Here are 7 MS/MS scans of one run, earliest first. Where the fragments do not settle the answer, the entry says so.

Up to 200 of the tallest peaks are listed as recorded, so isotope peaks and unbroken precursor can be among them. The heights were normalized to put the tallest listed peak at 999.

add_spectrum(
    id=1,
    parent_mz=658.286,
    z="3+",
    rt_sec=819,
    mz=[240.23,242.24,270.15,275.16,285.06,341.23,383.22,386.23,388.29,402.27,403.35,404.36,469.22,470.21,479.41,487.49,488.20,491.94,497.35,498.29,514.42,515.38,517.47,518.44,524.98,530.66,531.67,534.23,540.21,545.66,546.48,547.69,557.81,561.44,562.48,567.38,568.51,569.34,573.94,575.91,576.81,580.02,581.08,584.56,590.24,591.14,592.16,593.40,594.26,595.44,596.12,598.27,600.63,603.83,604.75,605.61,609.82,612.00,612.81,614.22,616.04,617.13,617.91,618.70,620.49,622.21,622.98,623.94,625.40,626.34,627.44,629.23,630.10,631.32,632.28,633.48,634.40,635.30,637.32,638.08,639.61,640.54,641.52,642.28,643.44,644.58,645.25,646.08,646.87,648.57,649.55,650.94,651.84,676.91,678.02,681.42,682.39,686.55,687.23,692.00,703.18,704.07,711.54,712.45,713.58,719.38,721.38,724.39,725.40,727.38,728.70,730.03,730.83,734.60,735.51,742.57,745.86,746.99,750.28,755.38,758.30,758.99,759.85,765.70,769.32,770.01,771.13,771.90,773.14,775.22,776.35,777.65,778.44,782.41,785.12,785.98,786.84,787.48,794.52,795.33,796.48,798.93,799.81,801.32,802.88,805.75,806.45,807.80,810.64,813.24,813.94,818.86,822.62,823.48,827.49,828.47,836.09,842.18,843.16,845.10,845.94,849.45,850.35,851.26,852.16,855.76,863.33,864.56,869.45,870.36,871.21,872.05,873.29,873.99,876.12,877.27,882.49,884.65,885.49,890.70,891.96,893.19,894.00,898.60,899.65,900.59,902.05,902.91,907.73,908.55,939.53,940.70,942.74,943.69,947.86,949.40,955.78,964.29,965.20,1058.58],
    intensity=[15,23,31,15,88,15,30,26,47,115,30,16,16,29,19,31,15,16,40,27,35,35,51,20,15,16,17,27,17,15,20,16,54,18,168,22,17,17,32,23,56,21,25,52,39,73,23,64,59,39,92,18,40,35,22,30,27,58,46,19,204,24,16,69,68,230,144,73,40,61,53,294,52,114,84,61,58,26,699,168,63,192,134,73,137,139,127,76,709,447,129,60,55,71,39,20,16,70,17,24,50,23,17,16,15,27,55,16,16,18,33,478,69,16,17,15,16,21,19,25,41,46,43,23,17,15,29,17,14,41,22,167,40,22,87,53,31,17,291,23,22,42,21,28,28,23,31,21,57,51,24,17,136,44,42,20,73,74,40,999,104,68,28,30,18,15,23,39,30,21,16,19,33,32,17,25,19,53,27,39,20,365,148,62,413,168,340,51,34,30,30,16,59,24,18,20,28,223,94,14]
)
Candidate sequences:
#1 (+57.02)-LNTESQGC(+57.02)NHEEDAGVR [85%]
PTMs: carbamidomethylation on the N-terminus and carbamidomethylation on C8; Theoretical neutral mass: 1971.8341 Da; Intensity explained: 24%; Protein match: Lysyl oxidase homolog 2 (Loxl2, B5DF27)
Fragment annotation:
285.06 → b2
386.23 → b3
402.27 → y4
403.35 → y4 isotope
622.21 → y11^2
629.23 → y6-NH3
630.10 → y6-NH3 isotope
730.03 → y13^2
794.52 → y14^2
845.10 → y15^2
899.65 → b16^2
902.05 → y16^2

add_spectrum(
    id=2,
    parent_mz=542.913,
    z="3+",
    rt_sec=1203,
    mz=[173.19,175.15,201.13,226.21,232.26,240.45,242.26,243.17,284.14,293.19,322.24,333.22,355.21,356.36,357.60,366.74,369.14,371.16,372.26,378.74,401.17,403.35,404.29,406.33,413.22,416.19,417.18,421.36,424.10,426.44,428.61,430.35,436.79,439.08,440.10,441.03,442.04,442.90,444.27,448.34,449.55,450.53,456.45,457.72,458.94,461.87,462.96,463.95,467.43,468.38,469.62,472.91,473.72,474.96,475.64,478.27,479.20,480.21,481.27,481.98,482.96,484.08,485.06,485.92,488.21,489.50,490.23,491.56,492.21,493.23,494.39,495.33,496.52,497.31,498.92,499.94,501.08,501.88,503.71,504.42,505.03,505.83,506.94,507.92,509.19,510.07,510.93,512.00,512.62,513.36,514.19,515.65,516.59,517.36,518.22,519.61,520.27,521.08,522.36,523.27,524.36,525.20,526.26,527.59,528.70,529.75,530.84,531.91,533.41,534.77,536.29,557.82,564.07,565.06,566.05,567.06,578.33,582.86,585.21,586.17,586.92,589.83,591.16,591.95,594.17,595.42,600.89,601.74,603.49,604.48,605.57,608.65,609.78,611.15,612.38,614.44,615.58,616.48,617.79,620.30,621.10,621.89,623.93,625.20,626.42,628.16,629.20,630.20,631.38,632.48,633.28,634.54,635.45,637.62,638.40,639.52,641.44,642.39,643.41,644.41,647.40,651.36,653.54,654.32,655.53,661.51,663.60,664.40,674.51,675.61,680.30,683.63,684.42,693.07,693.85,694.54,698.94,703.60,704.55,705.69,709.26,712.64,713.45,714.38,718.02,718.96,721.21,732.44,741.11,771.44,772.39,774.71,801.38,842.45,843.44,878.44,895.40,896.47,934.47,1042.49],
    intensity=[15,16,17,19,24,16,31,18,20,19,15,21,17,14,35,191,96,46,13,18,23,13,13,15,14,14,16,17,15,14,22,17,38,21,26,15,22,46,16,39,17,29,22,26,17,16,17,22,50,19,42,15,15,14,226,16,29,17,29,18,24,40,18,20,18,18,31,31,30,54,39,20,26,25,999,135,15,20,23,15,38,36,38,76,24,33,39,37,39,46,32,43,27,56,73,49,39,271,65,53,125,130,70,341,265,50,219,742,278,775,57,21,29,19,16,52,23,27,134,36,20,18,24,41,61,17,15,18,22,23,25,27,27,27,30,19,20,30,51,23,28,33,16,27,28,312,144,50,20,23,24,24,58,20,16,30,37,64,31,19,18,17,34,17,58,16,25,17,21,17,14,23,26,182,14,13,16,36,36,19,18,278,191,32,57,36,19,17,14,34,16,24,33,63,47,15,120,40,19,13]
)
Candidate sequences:
#1 (+57.02)-GQDHVVSDFSEHGR [30%]
Fragment annotation:
366.74 → y6^2
369.14 → y3
585.21 → y5
586.17 → y5 isotope
594.17 → b5
693.07 → y12^2 or b6
895.40 → b8
896.47 → b8 isotope

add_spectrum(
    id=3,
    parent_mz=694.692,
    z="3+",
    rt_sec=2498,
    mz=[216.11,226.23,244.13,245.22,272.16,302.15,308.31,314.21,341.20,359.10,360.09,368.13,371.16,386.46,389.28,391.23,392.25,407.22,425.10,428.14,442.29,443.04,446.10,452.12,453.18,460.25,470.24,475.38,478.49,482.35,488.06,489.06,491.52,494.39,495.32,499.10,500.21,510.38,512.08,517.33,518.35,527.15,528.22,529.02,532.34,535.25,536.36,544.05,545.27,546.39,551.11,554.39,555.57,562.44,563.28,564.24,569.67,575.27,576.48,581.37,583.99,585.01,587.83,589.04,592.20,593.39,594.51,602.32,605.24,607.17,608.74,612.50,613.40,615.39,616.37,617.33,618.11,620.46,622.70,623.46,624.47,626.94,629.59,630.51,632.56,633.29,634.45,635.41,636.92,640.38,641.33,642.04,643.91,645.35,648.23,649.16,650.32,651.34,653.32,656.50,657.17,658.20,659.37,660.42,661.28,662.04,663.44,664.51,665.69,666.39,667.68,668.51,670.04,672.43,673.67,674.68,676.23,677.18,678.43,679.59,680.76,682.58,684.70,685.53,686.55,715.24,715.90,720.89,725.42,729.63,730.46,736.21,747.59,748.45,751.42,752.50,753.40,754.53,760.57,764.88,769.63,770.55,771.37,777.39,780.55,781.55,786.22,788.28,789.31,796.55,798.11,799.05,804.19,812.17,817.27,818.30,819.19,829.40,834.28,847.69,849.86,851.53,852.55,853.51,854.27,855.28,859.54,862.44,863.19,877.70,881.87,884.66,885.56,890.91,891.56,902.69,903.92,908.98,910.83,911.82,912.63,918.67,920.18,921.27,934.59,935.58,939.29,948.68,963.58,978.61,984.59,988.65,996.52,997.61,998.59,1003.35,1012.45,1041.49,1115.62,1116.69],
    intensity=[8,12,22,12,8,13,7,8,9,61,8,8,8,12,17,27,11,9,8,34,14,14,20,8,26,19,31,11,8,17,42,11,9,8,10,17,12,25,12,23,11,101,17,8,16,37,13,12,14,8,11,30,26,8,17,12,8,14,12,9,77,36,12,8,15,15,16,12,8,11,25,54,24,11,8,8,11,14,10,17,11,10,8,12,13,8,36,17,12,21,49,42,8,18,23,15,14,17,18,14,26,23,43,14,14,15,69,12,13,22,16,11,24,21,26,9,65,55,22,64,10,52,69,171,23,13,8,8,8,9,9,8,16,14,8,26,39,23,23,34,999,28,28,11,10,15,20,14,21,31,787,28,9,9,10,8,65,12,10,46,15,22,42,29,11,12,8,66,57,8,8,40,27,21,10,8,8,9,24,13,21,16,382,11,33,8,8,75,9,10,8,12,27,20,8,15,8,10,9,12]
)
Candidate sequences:
#1 (+57.02)-GEDSVPDTVHHVVVPVNPK [55%]
#2 GED(+57.02)SVPDTVHHVVVPVNPK [10%]
#3 GE(+57.02)DSVPDTVHHVVVPVNPK [10%]
Positional isomers that this scan does not fully resolve.
Fragment annotation, assuming the first:
359.10 → b3
360.09 → b3 isotope
446.10 → b4
527.15 → b5-H2O
528.22 → b5-H2O isotope
554.39 → y5
663.44 → y12^2
752.50 → y7
769.63 → y14^2
851.53 → y8
920.18 → y17^2 or b17^2

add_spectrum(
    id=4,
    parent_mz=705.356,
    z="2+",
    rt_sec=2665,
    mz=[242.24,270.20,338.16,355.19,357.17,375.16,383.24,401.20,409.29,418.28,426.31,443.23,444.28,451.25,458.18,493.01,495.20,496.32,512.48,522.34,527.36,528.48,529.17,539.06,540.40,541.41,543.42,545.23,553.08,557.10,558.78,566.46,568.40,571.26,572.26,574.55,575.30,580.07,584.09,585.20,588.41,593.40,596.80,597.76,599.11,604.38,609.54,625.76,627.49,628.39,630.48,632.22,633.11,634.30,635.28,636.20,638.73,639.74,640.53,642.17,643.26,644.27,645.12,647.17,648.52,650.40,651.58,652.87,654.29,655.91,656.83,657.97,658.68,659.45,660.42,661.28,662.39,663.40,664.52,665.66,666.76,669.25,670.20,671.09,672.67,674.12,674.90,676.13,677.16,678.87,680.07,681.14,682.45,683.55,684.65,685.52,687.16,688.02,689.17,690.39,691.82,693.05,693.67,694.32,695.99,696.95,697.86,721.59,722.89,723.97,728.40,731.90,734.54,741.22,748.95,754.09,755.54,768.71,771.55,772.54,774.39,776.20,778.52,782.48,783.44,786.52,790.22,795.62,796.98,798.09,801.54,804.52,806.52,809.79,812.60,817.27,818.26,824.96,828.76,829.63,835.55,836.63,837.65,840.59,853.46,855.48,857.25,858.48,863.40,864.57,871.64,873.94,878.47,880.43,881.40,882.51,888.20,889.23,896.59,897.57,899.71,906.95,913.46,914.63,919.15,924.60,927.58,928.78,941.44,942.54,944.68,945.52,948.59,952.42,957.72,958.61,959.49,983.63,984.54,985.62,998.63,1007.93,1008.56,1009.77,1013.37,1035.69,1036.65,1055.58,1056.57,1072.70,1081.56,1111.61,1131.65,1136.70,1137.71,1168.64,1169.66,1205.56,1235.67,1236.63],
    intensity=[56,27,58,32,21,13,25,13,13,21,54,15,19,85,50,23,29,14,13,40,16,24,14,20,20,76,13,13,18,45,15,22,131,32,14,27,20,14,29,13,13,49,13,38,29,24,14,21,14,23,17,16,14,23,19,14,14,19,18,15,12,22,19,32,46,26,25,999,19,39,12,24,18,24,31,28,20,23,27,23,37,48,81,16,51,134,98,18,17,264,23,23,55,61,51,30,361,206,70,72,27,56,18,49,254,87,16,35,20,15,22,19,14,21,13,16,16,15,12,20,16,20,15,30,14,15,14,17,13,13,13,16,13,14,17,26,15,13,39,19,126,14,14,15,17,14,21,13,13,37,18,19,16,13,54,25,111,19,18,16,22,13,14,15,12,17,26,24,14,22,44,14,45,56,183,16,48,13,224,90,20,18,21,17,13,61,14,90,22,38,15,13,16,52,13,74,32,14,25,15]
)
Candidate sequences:
#1 (+57.02)-DTTSLNQAALYR [55%]
#2 D(+57.02)TTSLNQAALYR [15%]
Positional isomers that this scan does not fully resolve.
Fragment annotation, assuming the first:
338.16 → y2
357.17 → b3-H2O
451.25 → y3
522.34 → y4
593.40 → y5
817.27 → b7
818.26 → b7 isotope
835.55 → y7
836.63 → y7 isotope
888.20 → b8
889.23 → b8 isotope
948.59 → y8
959.49 → b9
1035.69 → y9
1036.65 → y9 isotope
1055.58 → b10-NH3
1056.57 → b10-NH3 isotope
1136.70 → y10
1137.71 → y10 isotope
1235.67 → b11
1236.63 → b11 isotope

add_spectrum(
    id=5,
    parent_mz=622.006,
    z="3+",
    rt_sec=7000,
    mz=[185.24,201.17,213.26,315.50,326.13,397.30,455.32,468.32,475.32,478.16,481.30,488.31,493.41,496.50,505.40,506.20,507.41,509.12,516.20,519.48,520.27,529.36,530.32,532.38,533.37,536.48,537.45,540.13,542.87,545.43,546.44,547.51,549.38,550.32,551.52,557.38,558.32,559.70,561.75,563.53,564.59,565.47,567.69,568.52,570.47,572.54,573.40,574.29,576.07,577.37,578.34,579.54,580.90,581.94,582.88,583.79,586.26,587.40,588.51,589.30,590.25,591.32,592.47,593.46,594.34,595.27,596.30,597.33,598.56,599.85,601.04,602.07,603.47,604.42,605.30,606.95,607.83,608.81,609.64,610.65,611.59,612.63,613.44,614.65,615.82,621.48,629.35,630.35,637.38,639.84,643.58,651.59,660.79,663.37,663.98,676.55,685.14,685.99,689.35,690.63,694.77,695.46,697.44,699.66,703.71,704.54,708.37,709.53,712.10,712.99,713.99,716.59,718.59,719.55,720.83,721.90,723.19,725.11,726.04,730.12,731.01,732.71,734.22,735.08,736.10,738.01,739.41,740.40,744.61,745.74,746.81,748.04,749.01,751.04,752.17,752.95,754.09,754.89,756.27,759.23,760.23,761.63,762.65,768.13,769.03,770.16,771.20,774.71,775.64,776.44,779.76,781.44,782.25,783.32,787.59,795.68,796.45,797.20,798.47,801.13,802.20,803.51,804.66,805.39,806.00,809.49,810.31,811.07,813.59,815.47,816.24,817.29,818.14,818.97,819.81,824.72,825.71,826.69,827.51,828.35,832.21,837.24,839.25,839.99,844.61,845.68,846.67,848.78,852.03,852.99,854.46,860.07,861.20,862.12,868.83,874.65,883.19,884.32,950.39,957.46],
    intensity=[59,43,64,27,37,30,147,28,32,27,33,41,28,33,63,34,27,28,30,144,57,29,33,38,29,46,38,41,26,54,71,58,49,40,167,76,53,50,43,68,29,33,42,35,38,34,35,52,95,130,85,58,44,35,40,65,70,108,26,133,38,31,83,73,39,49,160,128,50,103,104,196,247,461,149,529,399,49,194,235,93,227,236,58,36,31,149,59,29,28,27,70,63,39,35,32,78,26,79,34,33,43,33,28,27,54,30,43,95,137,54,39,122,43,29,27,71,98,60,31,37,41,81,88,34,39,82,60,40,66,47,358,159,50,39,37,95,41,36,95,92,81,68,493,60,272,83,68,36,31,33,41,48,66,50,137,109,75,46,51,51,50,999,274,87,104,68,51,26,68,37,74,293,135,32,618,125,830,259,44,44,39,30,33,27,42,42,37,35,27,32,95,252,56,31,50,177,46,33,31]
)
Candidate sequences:
#1 VLLAVFVEQPTPFLPR, carrying a calcium ion in place of two protons (+37.947 Da) at an undetermined site [90%]
Protein match: Multifunctional procollagen lysine hydroxylase and glycosyltransferase LH3 (Plod3, Q5U367)
Fragment annotation:
397.30 → b4
455.32 → b8^2
519.48 → b9^2
629.35 → y5
630.35 → y5 isotope
734.22 → y12^2
770.16 → y13^2
809.49 → y7-H2O
810.31 → y7-H2O isotope
826.69 → y14^2
883.19 → y15^2

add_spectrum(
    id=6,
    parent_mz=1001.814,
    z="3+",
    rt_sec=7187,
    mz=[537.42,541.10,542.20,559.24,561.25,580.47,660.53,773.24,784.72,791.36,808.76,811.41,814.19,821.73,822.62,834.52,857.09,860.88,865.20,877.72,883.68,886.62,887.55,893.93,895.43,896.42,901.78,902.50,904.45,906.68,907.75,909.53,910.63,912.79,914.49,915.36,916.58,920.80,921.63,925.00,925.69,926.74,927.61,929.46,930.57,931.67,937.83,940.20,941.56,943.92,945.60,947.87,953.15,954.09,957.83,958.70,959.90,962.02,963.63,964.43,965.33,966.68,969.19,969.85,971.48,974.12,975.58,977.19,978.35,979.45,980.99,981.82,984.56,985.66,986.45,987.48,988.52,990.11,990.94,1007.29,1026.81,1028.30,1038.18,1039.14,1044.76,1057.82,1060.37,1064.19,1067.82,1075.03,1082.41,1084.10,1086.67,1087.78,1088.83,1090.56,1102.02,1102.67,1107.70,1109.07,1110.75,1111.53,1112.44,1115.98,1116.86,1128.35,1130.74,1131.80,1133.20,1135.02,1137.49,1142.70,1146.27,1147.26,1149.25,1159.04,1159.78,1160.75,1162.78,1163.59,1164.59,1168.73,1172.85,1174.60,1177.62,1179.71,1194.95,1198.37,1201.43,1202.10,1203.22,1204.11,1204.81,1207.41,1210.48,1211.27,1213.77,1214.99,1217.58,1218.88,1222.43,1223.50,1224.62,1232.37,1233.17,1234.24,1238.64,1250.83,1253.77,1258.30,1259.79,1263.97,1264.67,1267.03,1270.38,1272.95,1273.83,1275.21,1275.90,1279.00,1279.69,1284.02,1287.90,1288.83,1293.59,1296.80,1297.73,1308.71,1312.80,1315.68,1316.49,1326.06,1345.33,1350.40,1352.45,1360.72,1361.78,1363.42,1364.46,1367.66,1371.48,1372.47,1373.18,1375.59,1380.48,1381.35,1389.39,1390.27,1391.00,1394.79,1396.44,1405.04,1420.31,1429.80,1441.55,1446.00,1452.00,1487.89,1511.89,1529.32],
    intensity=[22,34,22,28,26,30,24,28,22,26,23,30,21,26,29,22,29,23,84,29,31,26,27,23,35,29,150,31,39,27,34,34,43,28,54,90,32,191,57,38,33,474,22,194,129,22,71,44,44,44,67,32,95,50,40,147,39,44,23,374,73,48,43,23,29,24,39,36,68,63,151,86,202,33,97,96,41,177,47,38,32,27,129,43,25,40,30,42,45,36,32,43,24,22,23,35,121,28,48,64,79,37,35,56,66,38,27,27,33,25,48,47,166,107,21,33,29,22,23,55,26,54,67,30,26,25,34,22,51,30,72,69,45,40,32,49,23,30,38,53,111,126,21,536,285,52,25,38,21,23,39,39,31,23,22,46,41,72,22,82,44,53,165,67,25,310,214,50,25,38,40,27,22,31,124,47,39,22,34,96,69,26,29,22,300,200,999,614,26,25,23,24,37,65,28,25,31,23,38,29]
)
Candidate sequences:
#1 ILGQEGDASYLASEISTWDGVIVTPSEK with a potassium ion in place of a proton (+37.956 Da) (unlocalised) [25%]
#2 GLDTSSVAPSAPGC(+57.02)HHGPIPSGRRHHC(+57.02)R [10%]
The evidence is split between these peptides.
Fragment annotation, assuming the first:
561.25 → y5
929.46 → y9
930.57 → y9 isotope
1038.18 → b19^2
1102.02 → y20-NH3^2 or y20-H2O^2
1146.27 → y21^2
1222.43 → b23^2
1232.37 → y23^2
1296.80 → y24^2
1389.39 → y26^2

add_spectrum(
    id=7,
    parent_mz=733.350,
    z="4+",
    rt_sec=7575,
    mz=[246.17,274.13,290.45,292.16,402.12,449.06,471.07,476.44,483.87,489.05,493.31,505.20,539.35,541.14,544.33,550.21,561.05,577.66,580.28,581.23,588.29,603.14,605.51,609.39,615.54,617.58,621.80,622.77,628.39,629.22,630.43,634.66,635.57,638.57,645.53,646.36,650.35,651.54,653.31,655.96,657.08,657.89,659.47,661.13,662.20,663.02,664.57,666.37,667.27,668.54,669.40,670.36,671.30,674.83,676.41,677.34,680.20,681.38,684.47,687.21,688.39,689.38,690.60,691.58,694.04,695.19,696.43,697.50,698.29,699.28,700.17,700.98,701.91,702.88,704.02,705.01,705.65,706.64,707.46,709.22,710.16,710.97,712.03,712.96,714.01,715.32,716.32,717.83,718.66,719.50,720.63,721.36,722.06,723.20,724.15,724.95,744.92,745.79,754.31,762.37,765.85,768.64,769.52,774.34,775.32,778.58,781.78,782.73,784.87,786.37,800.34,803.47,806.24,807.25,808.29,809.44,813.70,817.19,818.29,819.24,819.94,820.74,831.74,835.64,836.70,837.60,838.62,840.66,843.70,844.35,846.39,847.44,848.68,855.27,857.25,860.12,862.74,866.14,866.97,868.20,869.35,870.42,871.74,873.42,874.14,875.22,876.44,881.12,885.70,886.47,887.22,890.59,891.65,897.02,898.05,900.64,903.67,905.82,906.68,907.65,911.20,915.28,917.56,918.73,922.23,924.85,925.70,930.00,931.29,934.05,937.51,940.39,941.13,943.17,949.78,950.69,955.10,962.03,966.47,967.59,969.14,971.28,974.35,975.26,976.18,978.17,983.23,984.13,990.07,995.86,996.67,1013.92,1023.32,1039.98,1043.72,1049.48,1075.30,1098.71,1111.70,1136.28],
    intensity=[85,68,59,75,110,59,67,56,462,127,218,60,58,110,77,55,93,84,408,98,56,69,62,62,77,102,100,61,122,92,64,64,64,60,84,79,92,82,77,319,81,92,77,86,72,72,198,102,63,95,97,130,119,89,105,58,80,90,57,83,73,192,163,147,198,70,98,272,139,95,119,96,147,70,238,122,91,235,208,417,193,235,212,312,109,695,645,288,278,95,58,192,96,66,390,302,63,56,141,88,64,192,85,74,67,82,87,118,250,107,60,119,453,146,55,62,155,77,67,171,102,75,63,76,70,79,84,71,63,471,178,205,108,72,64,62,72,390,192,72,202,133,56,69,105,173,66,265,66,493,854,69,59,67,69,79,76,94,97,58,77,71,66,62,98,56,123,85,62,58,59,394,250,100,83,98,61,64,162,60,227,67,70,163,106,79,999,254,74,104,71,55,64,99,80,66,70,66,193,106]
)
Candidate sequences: unknown

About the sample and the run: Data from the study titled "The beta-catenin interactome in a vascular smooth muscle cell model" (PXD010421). Organism of origin: Rattus norvegicus. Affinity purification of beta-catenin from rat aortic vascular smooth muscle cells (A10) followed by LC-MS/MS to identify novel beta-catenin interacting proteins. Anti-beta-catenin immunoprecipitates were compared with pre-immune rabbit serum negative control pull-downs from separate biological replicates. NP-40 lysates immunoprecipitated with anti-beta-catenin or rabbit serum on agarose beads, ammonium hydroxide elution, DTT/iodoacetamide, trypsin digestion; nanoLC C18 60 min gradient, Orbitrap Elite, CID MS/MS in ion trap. Sample conditions: strain: A10 (ATCC CRL-1476); material: aortic vascular smooth muscle cells; medium: high glucose DMEM with 10% fetal bovine serum; treatment: anti-beta-catenin antibody pull-down; extract: immunoprecipitate eluate. Digestion: trypsin. Instrument: LTQ Orbitrap Elite, CID. MS2 resolution: low (0.5 m/z tolerance).